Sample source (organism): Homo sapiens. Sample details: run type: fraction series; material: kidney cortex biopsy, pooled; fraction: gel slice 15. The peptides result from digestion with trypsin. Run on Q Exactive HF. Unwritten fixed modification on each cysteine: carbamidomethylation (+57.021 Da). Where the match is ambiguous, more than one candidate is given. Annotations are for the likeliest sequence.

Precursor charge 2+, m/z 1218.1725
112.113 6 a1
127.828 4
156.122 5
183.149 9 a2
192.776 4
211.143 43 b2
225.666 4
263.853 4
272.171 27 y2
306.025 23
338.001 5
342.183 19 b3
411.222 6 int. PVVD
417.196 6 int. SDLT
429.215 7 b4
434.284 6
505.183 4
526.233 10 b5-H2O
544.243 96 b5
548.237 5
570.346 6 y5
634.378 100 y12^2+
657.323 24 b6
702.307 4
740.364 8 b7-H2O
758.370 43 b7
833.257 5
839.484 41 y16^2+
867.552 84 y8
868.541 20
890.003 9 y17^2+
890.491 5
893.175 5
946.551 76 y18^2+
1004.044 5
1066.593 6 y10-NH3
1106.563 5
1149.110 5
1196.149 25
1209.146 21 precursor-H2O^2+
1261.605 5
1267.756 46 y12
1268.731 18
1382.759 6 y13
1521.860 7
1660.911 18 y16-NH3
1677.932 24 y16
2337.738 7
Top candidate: (+26)-LAMSDLTPVVDAITDALLAARPR - high
Mods: an acetaldehyde adduct on the N-terminus
Bond coverage: 11 of 22
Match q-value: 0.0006
Protein's organism: Homo sapiens
Neutral mass: 2434.330 Da